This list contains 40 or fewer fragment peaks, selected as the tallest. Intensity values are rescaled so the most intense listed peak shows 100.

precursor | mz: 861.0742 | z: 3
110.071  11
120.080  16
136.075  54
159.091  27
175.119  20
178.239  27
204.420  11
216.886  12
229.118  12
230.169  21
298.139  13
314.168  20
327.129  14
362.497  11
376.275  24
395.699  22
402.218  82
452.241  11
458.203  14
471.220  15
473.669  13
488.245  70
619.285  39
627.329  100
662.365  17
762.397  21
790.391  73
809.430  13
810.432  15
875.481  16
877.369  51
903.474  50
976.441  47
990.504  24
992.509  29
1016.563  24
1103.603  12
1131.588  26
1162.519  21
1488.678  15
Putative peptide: [+229.1629]-GDPQYLLDSNSWVEEMPSER
Match confidence: 0.99
Alternatives: none
Modifications: a TMT 6/10/11-plex tag on the N-terminus; Chemical formula: C109[13C]4H170N27[15N]O39S; Share of listed intensity explained: 69%; Backbone bonds with an ion: 12 of 19; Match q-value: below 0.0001; Protein match: C4a anaphylatoxin (A0ABI7YU38); Precursor neutral mass: 2580.201 Da
Peak labels: 136.075 (Y immonium), 159.091 (W immonium), 175.119 (y1), 229.118 (internal LD), 230.169 (whole tag), 402.218 (b2), 471.220 (y4-NH3), 488.245 (y4), 619.285 (y5), 627.329 (b4), 762.397 (a5), 790.391 (b5), 875.481 (a6), 877.369 (y7), 903.474 (b6), 976.441 (y8), 1016.563 (b7), 1131.588 (b8), 1162.519 (y9)

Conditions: Material from Felis catus was analysed. Sample conditions: material: kidney cortex. Cleaved with trypsin. The measurements were made on Orbitrap Fusion Lumos.